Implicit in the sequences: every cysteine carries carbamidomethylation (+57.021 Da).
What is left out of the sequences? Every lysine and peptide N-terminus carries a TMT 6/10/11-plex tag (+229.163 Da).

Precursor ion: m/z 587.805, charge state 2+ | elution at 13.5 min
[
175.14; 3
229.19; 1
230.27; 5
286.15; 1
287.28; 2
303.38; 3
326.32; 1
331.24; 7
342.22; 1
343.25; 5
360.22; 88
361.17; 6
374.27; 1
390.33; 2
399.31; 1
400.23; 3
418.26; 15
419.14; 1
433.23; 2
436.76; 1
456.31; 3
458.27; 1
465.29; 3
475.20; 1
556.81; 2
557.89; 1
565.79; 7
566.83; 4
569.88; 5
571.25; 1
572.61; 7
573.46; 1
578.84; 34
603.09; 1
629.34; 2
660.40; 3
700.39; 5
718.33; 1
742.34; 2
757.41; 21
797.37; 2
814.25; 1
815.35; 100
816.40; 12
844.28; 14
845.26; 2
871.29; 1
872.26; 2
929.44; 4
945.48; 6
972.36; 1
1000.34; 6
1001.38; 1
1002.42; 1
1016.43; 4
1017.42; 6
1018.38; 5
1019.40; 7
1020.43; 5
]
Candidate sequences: {"TSPGGADGGAR": 0.99}
Modified residues: only the fixed ones | Calculated mass: 1173.5941 Da | Cleavages seen: 8 of 10 | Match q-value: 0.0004 | Residues the ladder does not order: none
Peak assignments: b7 (815.35), y4 (360.22), precursor-H2O++ (578.84), y9 (757.41), b2 (418.26), y10 (844.28), b7 M+1 (816.40), b1 (331.24), y4 M+1 (361.17), y4-NH3 (343.25), b6 (700.39), b9 (929.44), y8 (660.40), y1 (175.14), b2-H2O (400.23), a2 (390.33), y10 M+1 (845.26), b5 (629.34), b2 M+1 (419.14)

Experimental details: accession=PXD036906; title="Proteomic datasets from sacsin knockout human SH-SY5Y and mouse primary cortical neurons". Species: Mus musculus. Proteins were proteolysed with trypsin. Method used for fragmentation: CID. MS2 resolution: low (0.5 m/z tolerance).